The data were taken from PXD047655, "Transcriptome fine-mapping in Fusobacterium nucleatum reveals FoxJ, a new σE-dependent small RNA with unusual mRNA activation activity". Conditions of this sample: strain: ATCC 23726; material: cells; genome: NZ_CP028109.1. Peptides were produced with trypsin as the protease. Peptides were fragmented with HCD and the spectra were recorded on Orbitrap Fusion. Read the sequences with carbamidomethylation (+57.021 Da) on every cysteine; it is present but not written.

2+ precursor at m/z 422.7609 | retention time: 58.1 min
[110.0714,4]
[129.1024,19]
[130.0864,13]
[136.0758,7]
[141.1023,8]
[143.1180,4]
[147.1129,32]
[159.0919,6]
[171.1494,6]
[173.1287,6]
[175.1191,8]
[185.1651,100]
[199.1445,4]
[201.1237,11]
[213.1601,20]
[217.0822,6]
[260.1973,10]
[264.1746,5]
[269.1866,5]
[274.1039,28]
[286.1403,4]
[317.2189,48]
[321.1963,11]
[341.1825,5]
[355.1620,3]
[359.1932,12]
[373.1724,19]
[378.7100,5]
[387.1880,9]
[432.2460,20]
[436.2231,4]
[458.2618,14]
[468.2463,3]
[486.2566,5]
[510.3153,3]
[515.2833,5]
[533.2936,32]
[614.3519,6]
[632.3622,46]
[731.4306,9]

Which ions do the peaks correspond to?
147.1129 is y1, 260.1973 is y2, 317.2189 is y3, 432.2460 is y4, 533.2936 is y5, 632.3622 is y6, 731.4306 is y7, 213.1601 is b2, 129.1024 is y1-H2O, 130.0864 is y1-NH3, 515.2833 is y5-H2O, 614.3519 is y6-H2O, 185.1651 is a2, 171.1494 is int VV-CO, 173.1287 is int VT-CO, 199.1445 is int VV, 201.1237 is int VT, 217.0822 is int TD, 274.1039 is int TDG, 286.1403 is int DGL, 373.1724 is int VTDG, 387.1880 is int TDGL

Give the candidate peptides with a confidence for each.
LVVTDGLK
Probability: 99%

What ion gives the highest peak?
That peak, m/z 185.1651, is a2: the first 2 residues (LV), charge 1+, minus CO.

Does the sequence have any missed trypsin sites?
It has none.

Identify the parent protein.
DNA-directed RNA polymerase subunit beta' (rpoC, Q8RHI7), residues 1133 to 1140.